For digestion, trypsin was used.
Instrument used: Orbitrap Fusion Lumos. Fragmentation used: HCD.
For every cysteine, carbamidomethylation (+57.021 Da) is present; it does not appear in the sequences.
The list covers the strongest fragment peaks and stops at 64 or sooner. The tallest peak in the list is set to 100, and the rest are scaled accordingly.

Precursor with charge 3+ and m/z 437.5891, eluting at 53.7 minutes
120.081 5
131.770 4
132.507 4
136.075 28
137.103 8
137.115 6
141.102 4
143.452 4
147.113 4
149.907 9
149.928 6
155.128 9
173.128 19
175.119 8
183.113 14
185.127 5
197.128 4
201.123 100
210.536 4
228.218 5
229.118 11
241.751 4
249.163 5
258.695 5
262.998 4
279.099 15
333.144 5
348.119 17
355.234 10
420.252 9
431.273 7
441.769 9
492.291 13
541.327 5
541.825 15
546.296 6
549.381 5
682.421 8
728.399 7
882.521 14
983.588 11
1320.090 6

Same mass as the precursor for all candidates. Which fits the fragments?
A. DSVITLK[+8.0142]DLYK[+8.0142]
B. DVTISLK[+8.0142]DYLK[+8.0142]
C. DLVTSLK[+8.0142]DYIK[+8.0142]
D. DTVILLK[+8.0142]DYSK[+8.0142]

C
Series b and y, matched ions: 4 for A, 6 for B, 10 for C and 3 for D.

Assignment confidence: 99%
What each peak is: 155.13 is y1 +K[+8.0142], 431.27 is y3 +YI, 546.30 is y4 +D, 682.42 is y5 +K[+8.0142], 882.52 is y7 +SL, 441.77 is y7^2, 983.59 is y8 +T, 492.29 is y8^2, 541.83 is y9^2 +V, 229.12 is b2 +DL, 137.12 is y1-H2O, 201.12 is a2, 279.10 is internal DY, 136.08 is Imm-Y